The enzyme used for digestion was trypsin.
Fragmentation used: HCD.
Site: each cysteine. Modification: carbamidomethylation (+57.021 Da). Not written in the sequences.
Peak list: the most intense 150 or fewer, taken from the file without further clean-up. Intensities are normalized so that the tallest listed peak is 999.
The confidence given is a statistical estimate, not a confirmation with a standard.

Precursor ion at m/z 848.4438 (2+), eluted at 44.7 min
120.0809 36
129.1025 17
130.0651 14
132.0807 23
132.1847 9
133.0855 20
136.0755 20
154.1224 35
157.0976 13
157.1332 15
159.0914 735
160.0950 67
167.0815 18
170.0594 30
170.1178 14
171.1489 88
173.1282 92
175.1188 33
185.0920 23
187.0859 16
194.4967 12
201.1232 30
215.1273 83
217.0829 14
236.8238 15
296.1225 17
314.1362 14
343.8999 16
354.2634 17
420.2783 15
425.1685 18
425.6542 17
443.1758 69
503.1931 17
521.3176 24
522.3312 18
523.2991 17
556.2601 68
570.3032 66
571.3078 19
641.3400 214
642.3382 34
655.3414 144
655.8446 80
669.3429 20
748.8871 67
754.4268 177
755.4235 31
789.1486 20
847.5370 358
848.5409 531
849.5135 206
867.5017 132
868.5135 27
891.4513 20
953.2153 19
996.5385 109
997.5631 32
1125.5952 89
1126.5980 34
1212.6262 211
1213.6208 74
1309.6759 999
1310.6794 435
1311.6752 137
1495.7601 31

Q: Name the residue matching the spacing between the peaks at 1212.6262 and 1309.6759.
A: Gap: 97.0497 | Match: proline (P) | Residue mass: 97.0528

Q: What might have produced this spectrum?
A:
1. SLWPSEELLATFFR, probability 0.99

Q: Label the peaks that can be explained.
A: 175.1188 -> y1 +R, 570.3032 -> y4 +TFF, 641.3400 -> y5 +A, 754.4268 -> y6 +L, 867.5017 -> y7 +L, 1125.5952 -> y9 +EE, 1212.6262 -> y10 +S, 1309.6759 -> y11 +P, 655.3414 -> y11 2+, 1495.7601 -> y12 +W, 201.1232 -> b2 +SL, 173.1282 -> a2, 157.0976 -> int PS-CO, 167.0815 -> int PS-H2O, 185.0920 -> int PS, 217.0829 -> int SE, 296.1225 -> int PSE-H2O, 314.1362 -> int PSE, 443.1758 -> int PSEE, 556.2601 -> int PSEEL, 669.3429 -> int PSEELL, 120.0809 -> Imm-F, 159.0914 -> Imm-W, 160.0950 -> Imm-W M+1, 571.3078 -> y4 M+1, 642.3382 -> y5 M+1, 655.8446 -> y11 2+ M+1, 755.4235 -> y6 M+1, 1126.5980 -> y9 M+1, 1213.6208 -> y10 M+1, 1310.6794 -> y11 M+1, 1311.6752 -> y11 M+2

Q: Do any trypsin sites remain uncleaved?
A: No, none.